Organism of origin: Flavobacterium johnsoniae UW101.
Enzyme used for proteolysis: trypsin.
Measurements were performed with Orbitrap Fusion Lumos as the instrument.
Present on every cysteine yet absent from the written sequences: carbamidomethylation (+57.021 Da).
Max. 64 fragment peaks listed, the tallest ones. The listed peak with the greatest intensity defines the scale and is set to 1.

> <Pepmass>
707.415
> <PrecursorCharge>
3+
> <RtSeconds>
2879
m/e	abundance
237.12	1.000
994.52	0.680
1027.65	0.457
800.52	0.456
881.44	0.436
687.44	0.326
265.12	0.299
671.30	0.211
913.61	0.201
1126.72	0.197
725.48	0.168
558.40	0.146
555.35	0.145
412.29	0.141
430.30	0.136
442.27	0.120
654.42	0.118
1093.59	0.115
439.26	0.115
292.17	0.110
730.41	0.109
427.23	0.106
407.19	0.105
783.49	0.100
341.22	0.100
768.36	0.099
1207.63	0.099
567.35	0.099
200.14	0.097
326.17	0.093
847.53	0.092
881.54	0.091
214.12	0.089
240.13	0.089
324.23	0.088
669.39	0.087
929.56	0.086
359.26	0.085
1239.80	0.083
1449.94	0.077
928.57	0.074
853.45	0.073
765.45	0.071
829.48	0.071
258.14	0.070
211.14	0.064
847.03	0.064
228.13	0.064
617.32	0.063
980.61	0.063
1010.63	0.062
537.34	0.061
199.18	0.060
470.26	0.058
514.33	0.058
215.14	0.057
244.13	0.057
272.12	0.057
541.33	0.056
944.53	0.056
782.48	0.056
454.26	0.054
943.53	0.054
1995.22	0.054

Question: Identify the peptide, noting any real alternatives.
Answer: TYYKDPLLVNLIEKALVK
Estimated probability: 99%

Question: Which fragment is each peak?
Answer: KA internal at 200.14; PL internal at 211.14; VN internal at 214.12; NL internal at 228.13; a2 at 237.12; EK-H2O internal at 240.13; KD internal at 244.13; EK internal at 258.14; b2 at 265.12; YK internal at 292.17; PLL internal at 324.23; DPL internal at 326.17; NLI internal at 341.22; y3 at 359.26; YKD internal at 407.19; y4-H2O at 412.29; y4 at 430.30; DPLL internal at 439.26; IEKA internal at 442.27; KDPL internal at 454.26; NLIE internal at 470.26; y9²⁺ at 514.33; PLLVN internal at 537.34; y10-NH3²⁺ at 555.35; y5 at 558.40; b5 at 671.30; y6 at 687.44; y13²⁺ at 725.48; b6 at 768.36; y7 at 800.52; y15²⁺ at 847.03; y15²⁺+i at 847.53; a7 at 853.45; b7 at 881.44; y8 at 913.61; y16²⁺ at 928.57; b8 at 994.52; y9-NH3 at 1010.63; y9 at 1027.65; b9 at 1093.59; y10 at 1126.72; b10 at 1207.63; y11 at 1239.80; y13 at 1449.94

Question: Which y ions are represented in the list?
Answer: y3, y4, y5, y6, y7, y8, y9, y10, y11, y13, y15 and y16.

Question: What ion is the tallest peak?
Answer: Ion: a2. m/z: 237.12. Corresponds to the first 2 residues (TY), charge 1+, minus CO.

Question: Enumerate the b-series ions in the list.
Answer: b2, b5, b6, b7, b8, b9 and b10.

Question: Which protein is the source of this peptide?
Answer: RND efflux system, outer membrane lipoprotein, NodT family (Fjoh_3226, A5FEY6), residues 54 to 71.